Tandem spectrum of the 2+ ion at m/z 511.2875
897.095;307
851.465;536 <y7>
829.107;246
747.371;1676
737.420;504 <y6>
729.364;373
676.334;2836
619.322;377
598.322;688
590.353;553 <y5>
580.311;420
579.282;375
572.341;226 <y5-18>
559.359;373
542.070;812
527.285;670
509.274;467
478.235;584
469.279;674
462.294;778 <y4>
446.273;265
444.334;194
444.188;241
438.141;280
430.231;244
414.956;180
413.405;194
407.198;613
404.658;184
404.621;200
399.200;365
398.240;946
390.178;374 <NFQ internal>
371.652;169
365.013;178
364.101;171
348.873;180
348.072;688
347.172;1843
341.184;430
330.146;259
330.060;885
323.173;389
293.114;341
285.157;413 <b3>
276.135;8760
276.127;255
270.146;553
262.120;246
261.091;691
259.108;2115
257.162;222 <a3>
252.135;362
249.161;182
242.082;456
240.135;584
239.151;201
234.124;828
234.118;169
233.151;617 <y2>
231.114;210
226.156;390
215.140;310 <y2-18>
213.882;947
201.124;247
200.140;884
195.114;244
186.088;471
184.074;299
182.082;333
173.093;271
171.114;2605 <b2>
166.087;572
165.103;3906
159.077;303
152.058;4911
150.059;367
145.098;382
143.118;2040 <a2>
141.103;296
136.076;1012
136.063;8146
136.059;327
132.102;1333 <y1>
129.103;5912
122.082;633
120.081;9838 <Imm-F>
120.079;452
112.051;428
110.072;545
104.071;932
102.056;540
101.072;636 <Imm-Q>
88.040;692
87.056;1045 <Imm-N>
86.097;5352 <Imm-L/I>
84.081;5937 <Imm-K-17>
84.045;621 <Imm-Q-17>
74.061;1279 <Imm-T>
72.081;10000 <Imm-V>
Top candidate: VANFQKTTL (prob. 99%)
Modifications: none
Formula: C46H76N12O14
Share of listed intensity explained: 39%
Cleavages seen: 6 of 8
Protein's organism: Homo sapiens

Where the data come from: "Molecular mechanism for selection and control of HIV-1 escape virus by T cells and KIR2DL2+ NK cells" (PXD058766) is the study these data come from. Species listed for the study: Homo sapiens and Human immunodeficiency virus 1. The sample: strain: CD4.221-C*12:02; material: B lymphoblastoid cells; treatment: HIV-1 NL4-3 PolV472A infection; genotype: virus Pol V472A mutant; time: 3 days post infection; extract: HLA class I peptides (W6/32 immunoprecipitation); fraction: odd fraction pool. No protease digestion was performed before the peptides were measured. Measured on Q Exactive HF.